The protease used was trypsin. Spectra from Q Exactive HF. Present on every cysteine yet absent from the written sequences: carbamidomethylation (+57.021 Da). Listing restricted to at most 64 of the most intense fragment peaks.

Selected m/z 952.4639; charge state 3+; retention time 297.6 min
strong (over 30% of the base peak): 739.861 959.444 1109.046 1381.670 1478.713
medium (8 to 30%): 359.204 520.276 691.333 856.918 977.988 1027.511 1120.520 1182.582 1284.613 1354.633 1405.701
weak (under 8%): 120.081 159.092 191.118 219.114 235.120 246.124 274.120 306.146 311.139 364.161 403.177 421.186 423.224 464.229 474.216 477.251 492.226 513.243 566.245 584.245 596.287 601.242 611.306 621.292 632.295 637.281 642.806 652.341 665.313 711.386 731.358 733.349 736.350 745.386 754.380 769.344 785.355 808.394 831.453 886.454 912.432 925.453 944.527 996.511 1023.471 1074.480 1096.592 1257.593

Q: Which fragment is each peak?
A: 359.204 -> y3 +PSR | 632.295 -> y6 +SAD | 733.349 -> y7 +T | 959.444 -> y9 +PE | 1074.480 -> y10 +D | 1284.613 -> y12 +PI | 642.806 -> y12^2+ | 1381.670 -> y13 +P | 691.333 -> y13^2+ | 1478.713 -> y14 +P | 739.861 -> y14^2+ | 808.394 -> y15^2+ +H | 856.918 -> y16^2+ +P | 977.988 -> y18^2+ +LE | 1027.511 -> y19^2+ +V | 1109.046 -> y20^2+ +Y | 1182.582 -> y21^2+ +F | 219.114 -> b2 +AF | 306.146 -> b3 +S | 492.226 -> b4 +W | 912.432 -> y17-18^2+ | 474.216 -> b4-18 | 191.118 -> a2 | 464.229 -> a4 | 235.120 -> internal PH | 246.124 -> internal SW-28 | 274.120 -> internal SW | 311.139 -> internal FY | 364.161 -> internal EPH | 403.177 -> internal FSW-18 | 421.186 -> internal FSW | 423.224 -> internal PPID | 520.276 -> internal PPPID | 596.287 -> internal WFYV | 120.081 -> Imm-F | 159.092 -> Imm-W

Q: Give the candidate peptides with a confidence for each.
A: AFSWFYVLEPHPPPIDPETSADPSR - 0.99

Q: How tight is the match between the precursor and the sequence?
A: Taking 952.4607 as the calculated m/z, the error equals +3.4 ppm.